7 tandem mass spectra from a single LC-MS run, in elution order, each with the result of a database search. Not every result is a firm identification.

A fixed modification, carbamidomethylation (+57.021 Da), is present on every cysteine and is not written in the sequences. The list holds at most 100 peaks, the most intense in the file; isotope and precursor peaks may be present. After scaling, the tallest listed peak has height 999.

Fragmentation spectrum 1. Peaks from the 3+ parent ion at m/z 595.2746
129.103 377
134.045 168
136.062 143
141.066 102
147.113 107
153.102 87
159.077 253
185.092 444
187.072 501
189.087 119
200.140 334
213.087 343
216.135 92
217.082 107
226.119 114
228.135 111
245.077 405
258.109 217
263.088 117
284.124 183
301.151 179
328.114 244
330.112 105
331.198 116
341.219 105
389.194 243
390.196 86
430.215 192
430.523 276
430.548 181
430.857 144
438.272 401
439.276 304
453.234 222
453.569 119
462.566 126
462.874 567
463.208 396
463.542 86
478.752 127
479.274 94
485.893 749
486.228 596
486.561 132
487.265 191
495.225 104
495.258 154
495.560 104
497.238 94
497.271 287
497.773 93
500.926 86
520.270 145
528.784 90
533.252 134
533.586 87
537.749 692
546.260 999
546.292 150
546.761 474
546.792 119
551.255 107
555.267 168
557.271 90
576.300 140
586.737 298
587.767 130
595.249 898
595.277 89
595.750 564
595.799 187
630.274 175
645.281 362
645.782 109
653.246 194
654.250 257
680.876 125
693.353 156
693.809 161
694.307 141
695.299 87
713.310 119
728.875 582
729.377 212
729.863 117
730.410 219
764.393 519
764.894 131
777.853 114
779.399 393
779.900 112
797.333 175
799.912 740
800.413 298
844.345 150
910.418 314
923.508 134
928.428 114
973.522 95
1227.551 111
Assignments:
  301.15 y3
  495.26 y5
  973.52 y9
  487.27 y9++
  213.09 b2
  328.11 b3
  630.27 b6
  645.28 b11++
  693.81 b12++
  187.07 y2-NH3
  284.12 y3-NH3
  478.75 y9-NH3++
  528.78 y10-H3PO4++
  777.85 y14-NH3++
  713.31 b7-H3PO4
  185.09 a2
  595.28 parent+++
  479.27 internal PPQR
  645.78 b11++ iso1
  694.31 b12++ iso1
Candidates, best first:
- DPDSSKT[Phospho]PPQRPPPQG - 70%
- DPDS[Phospho]SKTPPQRPPPQG - 10%
- DPDSS[Phospho]KTPPQRPPPQG - 5%
Localization is not certain.

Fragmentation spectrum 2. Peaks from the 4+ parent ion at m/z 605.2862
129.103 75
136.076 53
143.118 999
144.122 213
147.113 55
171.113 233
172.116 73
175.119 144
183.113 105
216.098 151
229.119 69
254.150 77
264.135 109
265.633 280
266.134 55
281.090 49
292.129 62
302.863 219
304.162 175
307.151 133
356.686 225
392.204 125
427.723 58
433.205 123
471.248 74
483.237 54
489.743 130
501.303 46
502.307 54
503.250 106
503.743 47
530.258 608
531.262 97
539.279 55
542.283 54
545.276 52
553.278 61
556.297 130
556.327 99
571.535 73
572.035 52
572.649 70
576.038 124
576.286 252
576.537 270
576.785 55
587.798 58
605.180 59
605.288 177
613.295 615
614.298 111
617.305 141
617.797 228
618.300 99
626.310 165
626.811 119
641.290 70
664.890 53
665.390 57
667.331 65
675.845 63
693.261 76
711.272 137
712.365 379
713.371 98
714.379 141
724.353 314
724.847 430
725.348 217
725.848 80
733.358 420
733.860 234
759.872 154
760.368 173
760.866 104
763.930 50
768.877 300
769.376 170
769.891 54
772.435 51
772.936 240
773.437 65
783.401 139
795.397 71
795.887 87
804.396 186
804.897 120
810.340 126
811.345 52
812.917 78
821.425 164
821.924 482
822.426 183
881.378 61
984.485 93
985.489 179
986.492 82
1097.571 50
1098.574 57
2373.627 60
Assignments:
  175.12 y1
  304.16 y2
  433.21 y3
  530.26 y4
  265.63 y4++
  711.27 y5
  810.34 y6
  881.38 y7
  292.13 b2
  626.31 b11++
  675.85 b12++
  733.36 b13++
  768.88 b14++
  804.40 b15++
  613.30 y5-H3PO4
  693.26 y5-H2O
  307.15 y5-H3PO4++
  712.37 y6-H3PO4
  356.69 y6-H3PO4++
  783.40 y7-H3PO4
  392.20 y7-H3PO4++
  427.72 y8-H3PO4++
  503.25 b9-H2O++
  503.74 b9-NH3++
  553.28 b10-NH3++
  617.31 b11-H2O++
  617.80 b11-NH3++
  667.33 b12-NH3++
  724.35 b13-H2O++
  724.85 b13-NH3++
  759.87 b14-H2O++
  760.37 b14-NH3++
  795.40 b15-H2O++
  795.89 b15-NH3++
  264.14 a2
  143.12 internal AV-CO
  171.11 internal AV
  229.12 internal VE
  281.09 internal VT[Phospho]
  136.08 Y immonium
  144.12 internal AV-CO iso1
  172.12 internal AV iso1
  266.13 y4++ iso1
  531.26 y4 iso1
  614.30 y5-H3PO4 iso1
  618.30 b11-NH3++ iso1
  626.81 b11++ iso1
  713.37 y6-H3PO4 iso1
  725.35 b13-NH3++ iso1
  725.85 b13-NH3++ iso2
  733.86 b13++ iso1
  760.87 b14-NH3++ iso1
  769.38 b14++ iso1
  804.90 b15++ iso1
  811.35 y6 iso1
Candidates, best first:
- QYTSIHHGVVEVDAAVT[Phospho]PEER isolated at M+1 - 99%

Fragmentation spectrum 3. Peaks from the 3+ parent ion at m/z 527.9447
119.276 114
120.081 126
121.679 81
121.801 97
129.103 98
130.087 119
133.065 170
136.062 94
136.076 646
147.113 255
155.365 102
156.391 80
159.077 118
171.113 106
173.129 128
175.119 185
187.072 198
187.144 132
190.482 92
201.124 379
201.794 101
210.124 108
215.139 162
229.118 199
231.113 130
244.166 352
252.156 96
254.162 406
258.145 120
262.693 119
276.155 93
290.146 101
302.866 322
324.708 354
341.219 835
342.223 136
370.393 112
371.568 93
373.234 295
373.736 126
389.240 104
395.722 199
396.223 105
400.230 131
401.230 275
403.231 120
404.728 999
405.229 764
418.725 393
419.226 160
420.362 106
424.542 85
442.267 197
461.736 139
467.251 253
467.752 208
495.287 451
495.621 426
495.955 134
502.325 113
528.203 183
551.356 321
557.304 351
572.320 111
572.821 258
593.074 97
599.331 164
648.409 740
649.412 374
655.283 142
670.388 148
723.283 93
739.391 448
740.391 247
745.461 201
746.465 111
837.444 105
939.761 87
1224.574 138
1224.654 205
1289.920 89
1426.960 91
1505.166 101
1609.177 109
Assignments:
  147.11 y1
  244.17 y2
  341.22 y3
  171.11 y3++
  551.36 y5
  648.41 y6
  324.71 y6++
  745.46 y7
  373.23 y7++
  254.16 b2
  401.23 b3
  599.33 b5
  129.10 y1-H2O
  130.09 y1-NH3
  739.39 b7-H3PO4
  418.73 b8-H3PO4++
  467.25 b9-H3PO4++
  1224.57 b11-NH3
  572.32 b11-H3PO4++
  495.29 parent-H3PO4+++
  159.08 internal TG
  120.08 F immonium
  342.22 y3 iso1
  373.74 y7++ iso1
  419.23 b8-H3PO4++ iso1
  467.75 b9-H3PO4++ iso1
  495.62 parent-H3PO4+++ iso1
  495.96 parent-H3PO4+++ iso2
  649.41 y6 iso1
  740.39 b7-H3PO4 iso1
  746.47 y7 iso1
Candidates, best first:
- RPFPTGT[Phospho]PPPLPPK - 95%

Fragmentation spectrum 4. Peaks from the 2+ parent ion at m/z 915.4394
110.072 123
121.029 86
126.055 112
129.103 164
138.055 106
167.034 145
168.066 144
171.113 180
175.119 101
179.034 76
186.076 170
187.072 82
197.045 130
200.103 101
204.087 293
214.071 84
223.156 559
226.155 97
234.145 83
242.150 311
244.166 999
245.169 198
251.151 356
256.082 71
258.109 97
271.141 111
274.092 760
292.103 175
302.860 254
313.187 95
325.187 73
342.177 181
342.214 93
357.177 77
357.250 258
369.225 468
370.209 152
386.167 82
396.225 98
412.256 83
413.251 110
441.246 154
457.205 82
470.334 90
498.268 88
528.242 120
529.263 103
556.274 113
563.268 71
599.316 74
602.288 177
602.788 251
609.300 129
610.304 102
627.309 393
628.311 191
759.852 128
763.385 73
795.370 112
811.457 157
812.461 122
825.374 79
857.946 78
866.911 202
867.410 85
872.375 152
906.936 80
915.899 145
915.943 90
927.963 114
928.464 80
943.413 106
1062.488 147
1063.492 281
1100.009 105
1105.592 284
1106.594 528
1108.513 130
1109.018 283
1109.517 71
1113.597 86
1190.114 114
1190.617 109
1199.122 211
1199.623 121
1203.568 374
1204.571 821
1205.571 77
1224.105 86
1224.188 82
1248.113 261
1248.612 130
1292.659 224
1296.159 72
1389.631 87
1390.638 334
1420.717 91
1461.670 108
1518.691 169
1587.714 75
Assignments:
  244.17 y2
  357.25 y3
  470.33 y4
  811.46 y7
  1203.57 y10
  602.29 y10++
  1389.63 y12
  171.11 b2
  242.15 b3
  313.19 b4
  370.21 b5
  441.25 b6
  498.27 b7
  627.31 b8
  129.10 y1-H2O
  226.16 y2-H2O
  1105.59 y10-H3PO4
  609.30 b8-H2O
  342.21 a5
  413.25 a6
  599.32 a8
  200.10 internal AAG
  258.11 internal AGE
  271.14 internal AAAG
  245.17 y2 iso1
  602.79 y10++ iso1
  610.30 b8-H2O iso1
  628.31 b8 iso1
  812.46 y7 iso1
Candidates, best first:
- VAAAGAGEPQS[Phospho]PDELLPK - 99%

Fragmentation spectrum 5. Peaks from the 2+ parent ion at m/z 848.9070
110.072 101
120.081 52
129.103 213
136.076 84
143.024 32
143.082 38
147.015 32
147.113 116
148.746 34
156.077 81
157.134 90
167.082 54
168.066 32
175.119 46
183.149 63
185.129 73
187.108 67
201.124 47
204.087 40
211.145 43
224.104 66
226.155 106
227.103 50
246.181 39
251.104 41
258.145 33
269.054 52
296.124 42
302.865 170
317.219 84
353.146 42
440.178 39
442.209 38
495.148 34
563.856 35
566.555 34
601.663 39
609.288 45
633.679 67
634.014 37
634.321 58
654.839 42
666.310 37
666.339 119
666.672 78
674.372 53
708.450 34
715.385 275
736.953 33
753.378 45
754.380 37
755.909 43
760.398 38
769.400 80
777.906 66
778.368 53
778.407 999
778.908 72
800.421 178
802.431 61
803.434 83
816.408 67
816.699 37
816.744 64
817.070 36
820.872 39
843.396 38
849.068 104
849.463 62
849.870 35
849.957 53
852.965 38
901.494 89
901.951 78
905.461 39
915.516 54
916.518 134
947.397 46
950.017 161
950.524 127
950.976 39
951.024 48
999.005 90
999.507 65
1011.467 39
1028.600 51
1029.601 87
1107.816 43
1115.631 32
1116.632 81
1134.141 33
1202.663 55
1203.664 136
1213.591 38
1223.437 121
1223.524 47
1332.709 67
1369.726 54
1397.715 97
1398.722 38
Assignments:
  147.11 y1
  246.18 y2
  317.22 y3
  674.37 y6
  802.43 y7
  915.52 y8
  1028.60 y9
  1115.63 y10
  1202.66 y11
  269.05 b2
  495.15 b4
  129.10 y1-H2O
Candidates, best first:
- TS[Phospho]PESSLIQDEIAVK - 75%
- T[Phospho]SPESSLIQDEIAVK - 15%
Localization is not certain.

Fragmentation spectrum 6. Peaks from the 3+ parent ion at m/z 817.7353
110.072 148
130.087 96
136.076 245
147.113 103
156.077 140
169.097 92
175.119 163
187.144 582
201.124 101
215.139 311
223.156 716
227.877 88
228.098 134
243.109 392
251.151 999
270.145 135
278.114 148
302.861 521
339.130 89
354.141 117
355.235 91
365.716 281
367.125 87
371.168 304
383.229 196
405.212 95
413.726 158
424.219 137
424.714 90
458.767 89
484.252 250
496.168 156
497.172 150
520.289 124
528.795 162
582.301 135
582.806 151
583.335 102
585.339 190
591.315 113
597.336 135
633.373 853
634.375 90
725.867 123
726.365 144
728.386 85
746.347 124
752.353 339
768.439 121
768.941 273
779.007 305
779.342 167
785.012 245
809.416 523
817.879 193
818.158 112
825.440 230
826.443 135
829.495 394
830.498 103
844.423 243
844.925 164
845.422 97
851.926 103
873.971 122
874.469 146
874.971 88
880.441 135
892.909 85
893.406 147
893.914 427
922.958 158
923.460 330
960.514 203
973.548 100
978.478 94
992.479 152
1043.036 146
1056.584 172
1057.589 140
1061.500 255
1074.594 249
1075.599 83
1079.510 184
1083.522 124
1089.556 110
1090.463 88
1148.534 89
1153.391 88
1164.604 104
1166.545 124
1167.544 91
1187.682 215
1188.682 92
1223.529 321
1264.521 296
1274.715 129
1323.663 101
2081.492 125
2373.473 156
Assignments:
  156.08 y1
  243.11 y2
  371.17 y3
  484.25 y4
  597.34 y5
  809.42 y7
  405.21 y7++
  923.46 y8
  1090.46 y9
  1264.52 y11
  251.15 b2
  520.29 b5
  633.37 b6
  365.72 b7++
  829.50 b8
  458.77 b9++
  973.55 b10
  1074.59 b11
  1187.68 b12
  1274.72 b13
  354.14 y3-NH3
  992.48 y9-H3PO4
  1079.51 y10-H3PO4
  1166.55 y11-H3PO4
  1056.58 b11-H2O
  528.80 b11-H2O++
  585.34 b12-H2O++
  223.16 a2
  187.14 internal TL-CO
  201.12 internal LS
  215.14 internal TL
  270.15 internal PTA
  355.24 internal LLQ
  383.23 internal IPTA
  110.07 H immonium
  634.38 b6 iso1
  830.50 b8 iso1
  1057.59 b11-H2O iso1
  1075.60 b11 iso1
  1167.54 y11-H3PO4 iso1
  1188.68 b12 iso1
Candidates, best first:
- HIPTALPVSGTLSSS[Phospho]NPDLLQSH - 98%

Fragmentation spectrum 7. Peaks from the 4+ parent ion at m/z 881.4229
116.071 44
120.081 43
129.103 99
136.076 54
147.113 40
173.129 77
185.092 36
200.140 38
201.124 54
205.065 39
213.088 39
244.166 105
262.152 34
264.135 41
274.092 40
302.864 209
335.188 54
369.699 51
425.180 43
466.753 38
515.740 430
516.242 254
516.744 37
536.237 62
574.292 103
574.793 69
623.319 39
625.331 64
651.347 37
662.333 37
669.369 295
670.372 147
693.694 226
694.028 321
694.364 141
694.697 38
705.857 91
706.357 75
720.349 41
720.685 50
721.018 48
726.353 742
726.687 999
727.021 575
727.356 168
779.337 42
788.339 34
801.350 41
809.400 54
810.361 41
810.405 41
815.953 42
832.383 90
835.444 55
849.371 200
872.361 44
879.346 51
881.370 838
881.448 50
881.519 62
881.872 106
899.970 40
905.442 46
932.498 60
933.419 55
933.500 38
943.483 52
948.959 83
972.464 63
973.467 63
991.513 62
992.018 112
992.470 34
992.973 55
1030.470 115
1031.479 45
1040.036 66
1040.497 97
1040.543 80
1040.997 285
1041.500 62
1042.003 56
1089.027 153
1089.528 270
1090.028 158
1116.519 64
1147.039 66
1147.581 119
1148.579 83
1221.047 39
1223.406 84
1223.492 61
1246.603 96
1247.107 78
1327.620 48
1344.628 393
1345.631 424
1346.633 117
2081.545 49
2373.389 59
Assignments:
  262.15 y2
  669.37 y7
  335.19 y7++
  933.42 y9
  1030.47 y10
  515.74 y10++
  1040.50 y21++
  1089.03 y22++
  726.35 y22+++
  1246.60 y25++
  200.14 b2
  662.33 b5
  809.40 b6
  972.46 b7
  1116.52 b9
  1344.63 b11
  369.70 y8-H3PO4++
  835.44 y9-H3PO4
  932.50 y10-H3PO4
  466.75 y10-H3PO4++
  991.51 y21-H3PO4++
  1040.04 y22-H3PO4++
  173.13 internal SL-CO
  185.09 internal PS
  201.12 internal SL
  213.09 internal DP
  120.08 F immonium
  136.08 Y immonium
  516.24 y10++ iso1
  516.74 y10++ iso2
  670.37 y7 iso1
  726.69 y22+++ iso1
  727.02 y22+++ iso2
  727.36 y22+++ iso3
  810.41 b6 iso1
  933.50 y10-H3PO4 iso1
  973.47 b7 iso1
  992.02 y21-H3PO4++ iso1
  1031.48 y10 iso1
  1040.54 y22-H3PO4++ iso1
  1041.00 y21++ iso1
  1041.50 y21++ iso2
  1042.00 y21++ iso3
  1089.53 y22++ iso1
  1090.03 y22++ iso2
  1247.11 y25++ iso1
  1345.63 b11 iso1
  1346.63 b11 iso2
Candidates, best first:
- AKWEFFYGSLDPPSSGAKPPEQAPPS[Phospho]PPGVGSR isolated at M+2 - 85%
- AKWEFFYGSLDPPSSGAKPPEQ[Deamidated]APPS[Phospho]PPGVGSR isolated at M+1 - 5%
A deamidated peptide is hard to tell from a heavier isotope of the unmodified one.

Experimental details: The sample was obtained from Homo sapiens. The sample: material: brain tissue, entorhinal cortex; clinical group: Alzheimer's disease (Braak stage III-IV); extract: Fe(III)-IMAC phosphopeptide enrichment. Digestion was done with trypsin. Setup: Q Exactive HF, HCD.